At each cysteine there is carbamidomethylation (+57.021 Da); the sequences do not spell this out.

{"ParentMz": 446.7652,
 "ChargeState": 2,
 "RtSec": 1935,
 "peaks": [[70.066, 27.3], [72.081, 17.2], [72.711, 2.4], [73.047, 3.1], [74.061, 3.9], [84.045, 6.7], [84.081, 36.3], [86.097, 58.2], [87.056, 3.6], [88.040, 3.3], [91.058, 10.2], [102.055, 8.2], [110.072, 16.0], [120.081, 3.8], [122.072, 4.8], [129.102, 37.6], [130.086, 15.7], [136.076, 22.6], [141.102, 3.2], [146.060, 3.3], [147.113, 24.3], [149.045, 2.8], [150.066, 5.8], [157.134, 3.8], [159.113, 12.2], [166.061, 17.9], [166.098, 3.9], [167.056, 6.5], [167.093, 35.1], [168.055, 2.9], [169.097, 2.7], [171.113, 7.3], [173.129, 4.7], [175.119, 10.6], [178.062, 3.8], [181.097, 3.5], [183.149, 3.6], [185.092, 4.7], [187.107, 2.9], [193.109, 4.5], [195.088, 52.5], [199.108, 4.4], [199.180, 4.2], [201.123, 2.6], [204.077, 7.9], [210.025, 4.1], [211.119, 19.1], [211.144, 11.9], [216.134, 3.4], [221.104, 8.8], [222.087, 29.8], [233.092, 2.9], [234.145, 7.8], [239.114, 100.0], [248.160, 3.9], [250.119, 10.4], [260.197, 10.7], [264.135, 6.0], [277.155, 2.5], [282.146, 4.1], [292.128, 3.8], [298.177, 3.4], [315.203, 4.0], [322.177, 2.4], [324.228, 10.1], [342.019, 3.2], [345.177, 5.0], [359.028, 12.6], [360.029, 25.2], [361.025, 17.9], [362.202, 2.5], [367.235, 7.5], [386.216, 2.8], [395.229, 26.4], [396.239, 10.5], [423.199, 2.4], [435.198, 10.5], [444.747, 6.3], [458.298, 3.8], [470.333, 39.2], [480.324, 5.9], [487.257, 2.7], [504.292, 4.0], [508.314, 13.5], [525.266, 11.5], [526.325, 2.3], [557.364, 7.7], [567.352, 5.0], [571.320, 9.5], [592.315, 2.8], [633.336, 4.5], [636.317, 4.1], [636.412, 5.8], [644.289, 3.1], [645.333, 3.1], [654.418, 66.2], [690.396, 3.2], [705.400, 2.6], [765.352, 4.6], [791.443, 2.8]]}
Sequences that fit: {"THPSPLLK": "secure, 99%"}
Molecular formula: C41H69N11O11; Theoretical neutral mass: 891.5178 Da; Error: -2.2 ppm; Precursor neutral mass: 891.516 Da; Residues the ladder does not order: P5-L6
Peak annotations: 147.11 y1 | 260.20 y2 | 470.33 y4 | 557.36 y5 | 654.42 y6 | 396.24 y7^2 | 239.11 b2 | 423.20 b4 | 633.34 b6 | 129.10 y1-H2O | 130.09 y1-NH3 | 636.41 y6-H2O | 221.10 b2-H2O | 74.06 a1 | 211.12 a2 | 264.14 int. PSP-H2O | 282.15 int. PSP | 298.18 int. SPL | 324.23 int. PLL | 395.23 int. PSPL | 508.31 int. PSPLL | 70.07 immonium P | 84.08 immonium K-NH3 | 86.10 immonium L/I | 110.07 immonium H

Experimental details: Organism(s): Segatella baroniae B14. Experimental condition: strain: B14; material: cells; medium: M2-B. The proteins had been digested by trypsin. How were the spectra acquired? On Q Exactive HF, using HCD.